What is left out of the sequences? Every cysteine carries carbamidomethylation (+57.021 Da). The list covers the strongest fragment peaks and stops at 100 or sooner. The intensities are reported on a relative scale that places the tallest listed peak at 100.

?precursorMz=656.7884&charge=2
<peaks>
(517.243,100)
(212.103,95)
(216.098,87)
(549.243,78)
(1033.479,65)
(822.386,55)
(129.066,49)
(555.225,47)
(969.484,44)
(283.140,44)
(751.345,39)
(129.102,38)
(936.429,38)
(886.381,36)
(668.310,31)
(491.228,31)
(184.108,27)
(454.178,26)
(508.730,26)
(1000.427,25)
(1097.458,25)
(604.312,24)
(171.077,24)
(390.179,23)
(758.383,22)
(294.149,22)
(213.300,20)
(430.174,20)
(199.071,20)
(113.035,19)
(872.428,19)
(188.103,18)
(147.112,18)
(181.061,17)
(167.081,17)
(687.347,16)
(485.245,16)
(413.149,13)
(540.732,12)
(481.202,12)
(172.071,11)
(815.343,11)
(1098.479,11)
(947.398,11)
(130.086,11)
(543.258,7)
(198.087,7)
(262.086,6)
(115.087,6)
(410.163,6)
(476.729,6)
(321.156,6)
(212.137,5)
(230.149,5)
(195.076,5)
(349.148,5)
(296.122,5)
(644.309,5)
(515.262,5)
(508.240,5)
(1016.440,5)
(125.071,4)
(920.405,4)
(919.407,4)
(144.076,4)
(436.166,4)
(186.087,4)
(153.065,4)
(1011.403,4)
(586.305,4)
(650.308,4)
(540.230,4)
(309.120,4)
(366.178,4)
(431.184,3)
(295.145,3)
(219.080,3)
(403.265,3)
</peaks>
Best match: TNPNAM(+15.99)LTCM(+15.99)K
Confidence: firm
Calculated monoisotopic mass: 1311.5621 Da | Precursor mass error: +0.1 ppm | Explained intensity: 62% | Bond coverage: 9 of 10 | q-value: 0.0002 | From protein: phosphoenolpyruvate carboxykinase (GTP) (DPMN_174514, A0A9D4E6I1) | Residues: 364-374 | Protein's organism: Dreissena polymorpha | Residues whose order the peaks leave open: T1-N2
Marked peaks: 129.102 -> y1-H2O, 130.086 -> y1-NH3, 147.112 -> y1, 188.103 -> a2, 198.087 -> b2-H2O, 199.071 -> b2-NH3, 216.098 -> b2, 230.149 -> y2-CH4SO, 283.140 -> int(PNA), 294.149 -> y2, 296.122 -> b3-NH3, 390.179 -> y3-CH4SO, 410.163 -> b4-NH3, 430.174 -> int(PNAM(+15.99)), 436.166 -> y3-H2O, 454.178 -> y3, 481.202 -> b5-NH3, 491.228 -> y4-CH4SO, 517.243 -> y9-CH4SO++, 540.230 -> y9-H2O++, 540.732 -> y9-NH3++, 543.258 -> int(PNAM(+15.99)L), 549.243 -> y9++, 555.225 -> y4, 604.312 -> y5-CH4SO, 644.309 -> int(PNAM(+15.99)LT), 650.308 -> y5-H2O, 668.310 -> y5, 751.345 -> y6-CH4SO, 815.343 -> y6, 822.386 -> y7-CH4SO, 886.381 -> y7, 936.429 -> y8-CH4SO, 1000.427 -> y8, 1033.479 -> y9-CH4SO

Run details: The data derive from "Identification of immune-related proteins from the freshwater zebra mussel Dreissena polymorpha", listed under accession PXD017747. In terms of species, the sample is from Dreissena polymorpha. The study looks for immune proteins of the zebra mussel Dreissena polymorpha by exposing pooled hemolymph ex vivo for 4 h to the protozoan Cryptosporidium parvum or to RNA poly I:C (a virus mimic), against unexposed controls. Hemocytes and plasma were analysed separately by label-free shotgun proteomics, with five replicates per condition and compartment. Protease used: trypsin. Note that the instrument was Q Exactive HF.